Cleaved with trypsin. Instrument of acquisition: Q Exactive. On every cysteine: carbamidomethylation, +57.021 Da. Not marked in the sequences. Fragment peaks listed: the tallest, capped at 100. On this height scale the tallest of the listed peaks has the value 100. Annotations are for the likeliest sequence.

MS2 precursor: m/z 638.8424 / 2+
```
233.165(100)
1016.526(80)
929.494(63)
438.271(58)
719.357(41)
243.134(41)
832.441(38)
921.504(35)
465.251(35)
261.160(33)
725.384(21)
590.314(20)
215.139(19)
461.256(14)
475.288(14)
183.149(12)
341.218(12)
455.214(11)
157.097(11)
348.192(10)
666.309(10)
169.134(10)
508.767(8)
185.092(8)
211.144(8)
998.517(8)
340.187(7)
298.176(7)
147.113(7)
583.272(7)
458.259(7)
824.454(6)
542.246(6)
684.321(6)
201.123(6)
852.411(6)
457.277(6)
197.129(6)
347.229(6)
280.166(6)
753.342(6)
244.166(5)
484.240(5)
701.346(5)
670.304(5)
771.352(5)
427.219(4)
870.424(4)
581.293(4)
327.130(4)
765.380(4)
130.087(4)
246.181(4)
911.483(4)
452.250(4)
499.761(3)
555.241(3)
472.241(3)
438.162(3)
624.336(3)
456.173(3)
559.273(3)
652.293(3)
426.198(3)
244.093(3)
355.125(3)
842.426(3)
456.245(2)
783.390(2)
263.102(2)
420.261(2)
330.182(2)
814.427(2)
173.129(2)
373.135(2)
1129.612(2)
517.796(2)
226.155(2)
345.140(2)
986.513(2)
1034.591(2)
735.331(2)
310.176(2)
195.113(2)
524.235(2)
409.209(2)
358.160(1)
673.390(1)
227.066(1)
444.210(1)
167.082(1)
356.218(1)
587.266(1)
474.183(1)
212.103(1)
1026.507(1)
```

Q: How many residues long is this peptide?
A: Residues: 11.

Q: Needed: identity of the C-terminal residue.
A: Lysine, i.e. K.

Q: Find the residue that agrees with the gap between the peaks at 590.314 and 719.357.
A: Difference 129.043, in line with glutamate (E) (residue mass 129.043).

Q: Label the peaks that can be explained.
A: y1-NH3 = 130.087; y1 = 147.113; internal-SP-CO = 157.097; internal-SP-H2O = 167.082; internal-IS-CO = 173.129; internal-PL-CO = 183.149; internal-SP = 185.092; internal-IS = 201.123; internal-PL = 211.144; a2 = 233.165; internal-DQ = 244.093; y2 = 246.181; b2 = 261.160; internal-ISP-H2O = 280.166; internal-ISP = 298.176; internal-DQT-H2O = 327.130; b3-H2O = 330.182; internal-PLE = 340.187; internal-DQT = 345.140; y3 = 347.229; b3 = 348.192; internal-EDQ-H2O = 355.125; internal-LED = 358.160; internal-EDQ = 373.135; internal-SPLE = 427.219; internal-DQTV = 444.210; internal-PLED = 455.214; y8-H2O^2 = 456.245; y4-H2O = 457.277; y4-NH3 = 458.259; y8^2 = 465.251; internal-EDQT = 474.183; y4 = 475.288; y9-H2O^2 = 499.761; y9^2 = 508.767; internal-PLEDQ = 583.272; y5 = 590.314; internal-PLEDQT = 684.321; y6-H2O = 701.346; y6 = 719.357; y7-H2O = 814.427; y7 = 832.441; y8-H2O = 911.483; y8 = 929.494; y9-H2O = 998.517; y9 = 1016.526; y10 = 1129.612

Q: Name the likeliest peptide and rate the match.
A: FISPLEDQTVK 99%
Probable second peptide in the scan: LEIPVTGEPPPK, charge 2, m/z 638.86; its peaks: b2 = 243.134; y2 = 244.166; y3 = 341.218; b3 = 356.218; y4 = 438.271; y6 = 624.336; y7 = 725.384; y8 = 824.454; y9 = 921.504; y10 = 1034.591